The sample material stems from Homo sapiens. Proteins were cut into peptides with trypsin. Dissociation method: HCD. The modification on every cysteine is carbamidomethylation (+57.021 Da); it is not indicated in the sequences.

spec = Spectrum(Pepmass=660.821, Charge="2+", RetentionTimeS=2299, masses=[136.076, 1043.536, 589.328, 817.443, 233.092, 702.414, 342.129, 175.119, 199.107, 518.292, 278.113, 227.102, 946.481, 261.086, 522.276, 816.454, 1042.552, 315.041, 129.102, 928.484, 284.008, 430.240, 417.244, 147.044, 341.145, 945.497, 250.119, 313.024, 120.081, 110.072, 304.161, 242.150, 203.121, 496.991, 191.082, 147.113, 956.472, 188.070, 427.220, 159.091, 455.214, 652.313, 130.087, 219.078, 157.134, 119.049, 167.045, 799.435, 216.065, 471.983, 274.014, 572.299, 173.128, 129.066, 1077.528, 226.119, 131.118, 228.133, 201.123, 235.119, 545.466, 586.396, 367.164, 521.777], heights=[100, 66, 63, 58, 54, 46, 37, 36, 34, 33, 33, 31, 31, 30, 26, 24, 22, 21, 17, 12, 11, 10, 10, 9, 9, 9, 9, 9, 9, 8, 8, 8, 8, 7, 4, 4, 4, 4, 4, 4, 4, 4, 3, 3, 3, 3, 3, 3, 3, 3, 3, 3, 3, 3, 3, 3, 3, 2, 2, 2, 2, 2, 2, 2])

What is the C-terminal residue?
Arginine (R)

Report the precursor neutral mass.
Subtract 1.00728 from the m/z and multiply the result by 2: 1319.627 Da.

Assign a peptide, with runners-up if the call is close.
YNPEN(deam)LATLER, high, 99%

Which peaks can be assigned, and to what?
136.076: imm. Y, 175.119: y1, 199.107: int. PE-28, 227.102: int. PE, 250.119: a2, 261.086: b2-17, 278.113: b2, 304.161: y2, 341.145: int. NPE, 342.129: int. PEN(deam), 417.244: y3, 455.214: int. PEN(deam)L, 518.292: y4, 522.276: y9^2, 572.299: y5-17, 589.328: y5, 652.313: prec-17^2, 702.414: y6, 799.435: y7-18, 817.443: y7, 946.481: y8, 1043.536: y9